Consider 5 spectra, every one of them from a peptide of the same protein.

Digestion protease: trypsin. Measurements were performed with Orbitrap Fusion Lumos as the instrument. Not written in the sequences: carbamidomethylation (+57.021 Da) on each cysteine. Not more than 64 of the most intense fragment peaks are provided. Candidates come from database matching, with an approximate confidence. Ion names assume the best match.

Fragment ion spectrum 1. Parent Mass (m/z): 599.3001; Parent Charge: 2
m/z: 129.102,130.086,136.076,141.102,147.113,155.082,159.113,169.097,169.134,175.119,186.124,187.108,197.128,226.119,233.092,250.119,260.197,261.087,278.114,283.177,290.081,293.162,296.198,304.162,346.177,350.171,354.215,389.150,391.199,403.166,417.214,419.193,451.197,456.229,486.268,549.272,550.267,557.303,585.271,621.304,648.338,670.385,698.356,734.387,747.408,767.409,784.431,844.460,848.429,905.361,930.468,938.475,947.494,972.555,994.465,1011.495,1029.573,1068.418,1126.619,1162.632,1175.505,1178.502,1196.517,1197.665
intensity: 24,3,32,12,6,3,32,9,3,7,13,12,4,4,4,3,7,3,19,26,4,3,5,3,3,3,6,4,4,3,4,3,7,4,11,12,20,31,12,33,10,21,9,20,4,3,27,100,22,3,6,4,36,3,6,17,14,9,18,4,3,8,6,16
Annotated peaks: y1 +R (175.119), y2 +E (304.162), y3 +M(ox) (451.197), y4 +V (550.267), y5 +A (621.304), y6 +L (734.387), y7 +N (848.429), y8 +Y (1011.495), b2 +SV (187.108), b3 +Y (350.171), b6 +NLA (648.338), b7 +V (747.408), y4-CH4SO (486.268), y5-CH4SO (557.303), y6-CH4SO (670.385), y7-CH4SO (784.431), y8-CH4SO (947.494), y8-NH3 (994.465), b2-H2O (169.097), a2 (159.113), int YNL (391.199), imm Y (136.076)
Rank 1: SVYNLAVM(ox)ER (99%)

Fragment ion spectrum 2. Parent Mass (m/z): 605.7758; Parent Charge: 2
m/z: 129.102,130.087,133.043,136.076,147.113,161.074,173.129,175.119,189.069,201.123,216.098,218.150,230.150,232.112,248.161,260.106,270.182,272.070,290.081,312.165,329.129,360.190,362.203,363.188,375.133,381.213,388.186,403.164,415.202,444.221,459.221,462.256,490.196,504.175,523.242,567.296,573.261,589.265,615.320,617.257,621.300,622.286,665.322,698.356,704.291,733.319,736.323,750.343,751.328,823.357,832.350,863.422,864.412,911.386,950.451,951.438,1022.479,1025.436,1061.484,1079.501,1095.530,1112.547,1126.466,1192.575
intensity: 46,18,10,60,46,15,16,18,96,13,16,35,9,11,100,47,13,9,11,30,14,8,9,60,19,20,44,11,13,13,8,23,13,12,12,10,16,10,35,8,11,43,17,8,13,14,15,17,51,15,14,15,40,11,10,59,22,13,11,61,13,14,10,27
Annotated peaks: y1 +K (147.113), y2 +T (248.161), y3 +N(deam) (363.188), y4 +V (462.256), y5 +C (622.286), y6 +E (751.328), y7 +L (864.412), y8 +S (951.438), y9 +A (1022.479), y10 +G (1079.501), b2 +MG (189.069), b3 +A (260.106), b6 +SLE (589.265), y1-H2O (129.102), y1-NH3 (130.087), y2-H2O (230.150), y6-H2O (733.319), y10-H2O (1061.484), b4-H2O (329.129), a2 (161.074), a3 (232.112), int SL-CO (173.129), int SL (201.123), int GAS (216.098), int EC-H2O (272.070), int EC (290.081), int CVN(deam) (375.133), int LEC (403.164), int SLEC (490.196), int ECVN(deam) (504.175), imm C(cam) (133.043)
Rank 1: MGASLECVN(deam)TK (99%)

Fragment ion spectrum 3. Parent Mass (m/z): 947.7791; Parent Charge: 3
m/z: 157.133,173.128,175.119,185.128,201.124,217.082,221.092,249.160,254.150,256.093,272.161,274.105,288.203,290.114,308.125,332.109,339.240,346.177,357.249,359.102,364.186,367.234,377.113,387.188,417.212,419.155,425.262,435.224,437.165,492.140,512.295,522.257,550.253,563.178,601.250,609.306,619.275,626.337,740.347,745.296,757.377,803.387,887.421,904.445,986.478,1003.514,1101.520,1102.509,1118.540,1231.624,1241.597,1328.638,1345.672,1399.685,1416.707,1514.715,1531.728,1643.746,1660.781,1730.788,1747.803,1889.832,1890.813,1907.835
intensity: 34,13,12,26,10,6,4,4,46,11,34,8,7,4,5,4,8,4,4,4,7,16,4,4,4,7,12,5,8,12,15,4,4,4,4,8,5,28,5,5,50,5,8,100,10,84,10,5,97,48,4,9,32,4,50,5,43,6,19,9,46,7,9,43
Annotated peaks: y1 +R (175.119), y2 +I (288.203), y3 +H (425.262), y4 +S (512.295), y5 +N (626.337), y6 +M (757.377), y7 +F (904.445), y8 +V (1003.514), y9 +D (1118.540), y10 +L (1231.624), y11 +N (1345.672), y12 +A (1416.707), y13 +D (1531.728), y14 +E (1660.781), y15 +S (1747.803), y16 +C (1907.835), b2 +AI (185.128), b3 +S (272.161), y5-NH3 (609.306), y6-NH3 (740.347), y7-NH3 (887.421), y8-NH3 (986.478), y9-NH3 (1101.520), y11-NH3 (1328.638), y12-NH3 (1399.685), y13-NH3 (1514.715), y14-NH3 (1643.746), y15-NH3 (1730.788), y16-H2O (1889.832), y16-NH3 (1890.813), b3-H2O (254.150), b4-H2O (367.234), b8-H2O (803.387), a2 (157.133), int IS-CO (173.128), int IS (201.124), int SE (217.082), int YG (221.092), int GSE-H2O (256.093), int GSE (274.105), int YGS-H2O (290.114), int YGS (308.125), int SED (332.109), int SLY-H2O (346.177), int CSE-H2O (359.102), int SLY (364.186), int CSE (377.113), int GSEI (387.188), int YGSE (437.165), int CSED (492.140)
Rank 1: AISLYGSEICSEDANLDVFMNSHIR (99%)

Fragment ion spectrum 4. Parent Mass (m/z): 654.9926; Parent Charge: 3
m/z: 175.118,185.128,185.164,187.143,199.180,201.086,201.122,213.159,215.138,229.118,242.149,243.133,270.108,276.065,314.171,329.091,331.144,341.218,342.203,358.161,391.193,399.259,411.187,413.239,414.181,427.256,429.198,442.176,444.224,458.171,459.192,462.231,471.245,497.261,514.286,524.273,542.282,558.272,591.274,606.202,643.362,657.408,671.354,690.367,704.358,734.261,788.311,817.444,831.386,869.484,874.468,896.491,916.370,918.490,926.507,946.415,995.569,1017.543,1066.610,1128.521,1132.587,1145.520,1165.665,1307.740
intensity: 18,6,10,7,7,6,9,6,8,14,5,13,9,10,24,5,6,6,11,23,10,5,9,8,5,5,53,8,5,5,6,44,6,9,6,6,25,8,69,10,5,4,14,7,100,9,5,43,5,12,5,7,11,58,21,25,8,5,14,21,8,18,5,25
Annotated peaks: y1 +R (175.118), y3 +TD (391.193), y4 +A (462.231), y5 +E (591.274), y6 +L (704.358), y7 +I (817.444), y8 +T (918.490), y10 +DV (1132.587), b2 +LV (213.159), b3 +Q (341.218), b5 +CG (558.272), b6 +L (671.354), b7 +C (831.386), b8 +D (946.415), y4-H2O (444.224), b10-H2O (1128.521), a2 (185.164), a6 (643.362), int TI-CO (187.143), int EA (201.086), int VT (201.122), int TI (215.138), int LE (243.133), int CD (276.065), int LEA (314.171), int CGL (331.144), int ILEA (427.256)
Rank 1: LVQCGLCDVTILEATDR (99%)

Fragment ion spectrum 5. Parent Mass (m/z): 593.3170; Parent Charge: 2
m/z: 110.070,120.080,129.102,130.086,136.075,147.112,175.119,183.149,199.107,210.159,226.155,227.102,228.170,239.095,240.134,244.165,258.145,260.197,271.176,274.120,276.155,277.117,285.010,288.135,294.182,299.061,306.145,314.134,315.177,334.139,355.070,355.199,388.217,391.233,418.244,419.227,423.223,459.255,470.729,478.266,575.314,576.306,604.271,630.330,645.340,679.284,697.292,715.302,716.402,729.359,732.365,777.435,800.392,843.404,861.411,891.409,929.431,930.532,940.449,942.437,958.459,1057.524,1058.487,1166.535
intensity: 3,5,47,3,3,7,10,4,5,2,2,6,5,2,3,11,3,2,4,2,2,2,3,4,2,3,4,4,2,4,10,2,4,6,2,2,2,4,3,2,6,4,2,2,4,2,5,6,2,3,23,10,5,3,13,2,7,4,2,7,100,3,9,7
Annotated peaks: y1 +K (147.112), y2 +P (244.165), y4 +SQ (459.255), y5 +W (645.340), y6 +S (732.365), y7 +E (861.411), y8 +P (958.459), y9 +V (1057.524), b2 +KV (228.170), y1-H2O (129.102), y1-NH3 (130.086), y2-H2O (226.155), y3-NH3 (355.199), y7-H2O (843.404), y8-H2O (940.449), y8-H2O²⁺ (470.729), b2-H2O (210.159), int PE-CO (199.107), int PE (227.102), int SW (274.120), int PES (314.134), int PESWSQ (715.302)
Rank 1: KVPESWSQPK (99%)

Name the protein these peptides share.
Amine oxidase domain-containing protein (g.28406, A0A1B6GBZ3, Cuerna arida).

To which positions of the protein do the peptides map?
KVPESWSQPK (73-82), LVQCGLCDVTILEATDR (99-115), SVYNLAVMER (145-154), AISLYGSEICSEDANLDVFMNSHIR (197-221), MGASLECVNTK (250-260).

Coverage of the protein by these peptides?
13% of the protein: 73 of 552 residues.